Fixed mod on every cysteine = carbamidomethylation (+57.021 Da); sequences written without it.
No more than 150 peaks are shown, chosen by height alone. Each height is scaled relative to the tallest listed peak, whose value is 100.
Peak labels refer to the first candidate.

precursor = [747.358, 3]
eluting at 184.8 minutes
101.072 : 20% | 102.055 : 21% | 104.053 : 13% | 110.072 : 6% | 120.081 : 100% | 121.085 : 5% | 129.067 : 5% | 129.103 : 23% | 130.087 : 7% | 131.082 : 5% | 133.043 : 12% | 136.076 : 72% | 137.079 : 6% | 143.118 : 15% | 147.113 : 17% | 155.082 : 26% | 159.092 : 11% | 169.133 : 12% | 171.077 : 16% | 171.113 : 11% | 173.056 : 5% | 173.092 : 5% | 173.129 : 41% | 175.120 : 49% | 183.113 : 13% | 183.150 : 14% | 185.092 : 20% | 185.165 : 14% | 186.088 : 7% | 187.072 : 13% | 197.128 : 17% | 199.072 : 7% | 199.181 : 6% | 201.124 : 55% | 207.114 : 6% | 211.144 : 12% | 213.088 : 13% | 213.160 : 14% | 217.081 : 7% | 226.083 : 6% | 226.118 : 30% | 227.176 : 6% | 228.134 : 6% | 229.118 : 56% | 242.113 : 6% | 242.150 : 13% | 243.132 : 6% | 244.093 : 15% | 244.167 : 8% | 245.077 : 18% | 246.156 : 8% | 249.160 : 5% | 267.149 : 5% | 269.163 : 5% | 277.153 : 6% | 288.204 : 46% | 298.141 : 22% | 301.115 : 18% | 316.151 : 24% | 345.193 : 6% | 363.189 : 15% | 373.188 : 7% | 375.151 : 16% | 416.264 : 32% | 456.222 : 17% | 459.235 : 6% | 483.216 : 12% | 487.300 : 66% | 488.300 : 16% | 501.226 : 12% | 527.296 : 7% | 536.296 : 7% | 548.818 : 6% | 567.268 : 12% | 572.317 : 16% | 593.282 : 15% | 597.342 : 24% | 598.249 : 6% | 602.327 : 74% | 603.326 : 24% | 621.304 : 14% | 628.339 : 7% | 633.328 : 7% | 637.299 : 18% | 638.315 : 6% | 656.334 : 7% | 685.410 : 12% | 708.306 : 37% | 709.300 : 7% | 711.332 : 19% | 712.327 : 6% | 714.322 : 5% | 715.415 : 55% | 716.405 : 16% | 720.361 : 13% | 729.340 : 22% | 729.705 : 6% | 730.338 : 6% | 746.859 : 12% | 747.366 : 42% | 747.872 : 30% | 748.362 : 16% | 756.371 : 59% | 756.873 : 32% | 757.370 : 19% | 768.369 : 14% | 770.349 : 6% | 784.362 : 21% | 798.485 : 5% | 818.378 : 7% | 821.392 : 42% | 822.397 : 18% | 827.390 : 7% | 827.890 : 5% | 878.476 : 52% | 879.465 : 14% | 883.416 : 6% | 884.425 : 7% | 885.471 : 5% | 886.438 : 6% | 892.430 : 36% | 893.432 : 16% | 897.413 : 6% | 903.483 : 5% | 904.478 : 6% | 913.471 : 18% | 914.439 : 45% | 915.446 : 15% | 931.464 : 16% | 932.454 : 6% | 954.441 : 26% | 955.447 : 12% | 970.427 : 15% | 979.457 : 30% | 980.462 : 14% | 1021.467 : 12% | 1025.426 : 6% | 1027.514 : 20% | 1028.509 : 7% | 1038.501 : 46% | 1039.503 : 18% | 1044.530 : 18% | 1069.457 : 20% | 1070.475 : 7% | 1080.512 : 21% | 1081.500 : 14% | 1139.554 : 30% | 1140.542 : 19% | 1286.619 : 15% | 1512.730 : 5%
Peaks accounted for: {"175.12": "y1 +R", "246.16": "y2 +A", "416.26": "y4 +GL", "487.30": "y5 +A", "602.33": "y6 +D", "715.42": "y7 +L", "878.48": "y8 +Y", "1038.50": "y9 +C", "1139.55": "y10 +T", "1286.62": "y11 +F", "756.37": "y14(2+) +PGA", "229.12": "b2 +VE", "316.15": "b3 +S", "729.34": "b7", "883.42": "b9 +PG", "954.44": "b10 +A", "1021.47": "y9-NH3", "897.41": "y17-H2O(2+)", "298.14": "b3-H2O", "711.33": "b7-H2O", "201.12": "a2", "747.37": "precursor(3+)", "129.07": "internal-GA", "143.12": "internal-GL-CO", "155.08": "internal-PG", "171.11": "internal-GL", "173.06": "internal-DG", "186.09": "internal-GQ", "187.07": "internal-DA", "199.07": "internal-ES-H2O", "217.08": "internal-ES", "226.12": "internal-QP", "242.15": "internal-AGL", "244.09": "internal-DAG", "249.16": "internal-YL-CO", "277.15": "internal-YL", "301.12": "internal-DGQ", "373.19": "internal-PGAF", "101.07": "immonium Q", "102.06": "immonium E", "120.08": "immonium F", "133.04": "immonium C(cam)", "136.08": "immonium Y", "121.09": "immonium F iso1", "137.08": "immonium Y iso1", "488.30": "y5 iso1", "603.33": "y6 iso1", "730.34": "b7 iso1", "756.87": "y14(2+) iso1", "757.37": "y14(2+) iso2", "955.45": "b10 iso1", "1039.50": "y9 iso1"}
Leading candidate: VESIDGQPGAFTCYLDAGLAR
Reliability: 90%
Modified residues: only the fixed ones
Monoisotopic mass: 2239.0579 Da
Share of listed intensity explained: 50%
From protein: Large ribosomal subunit protein uL18 (RPL5, P46777)
Neutral mass: 2239.052 Da
Order not shown by the fragments: V1-E2, I4-Q7, P8-G9, G18-L19

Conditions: Sample source (organism): Homo sapiens. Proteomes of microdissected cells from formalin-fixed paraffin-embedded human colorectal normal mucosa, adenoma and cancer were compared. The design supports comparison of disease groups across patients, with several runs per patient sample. Ions fragmented via HCD.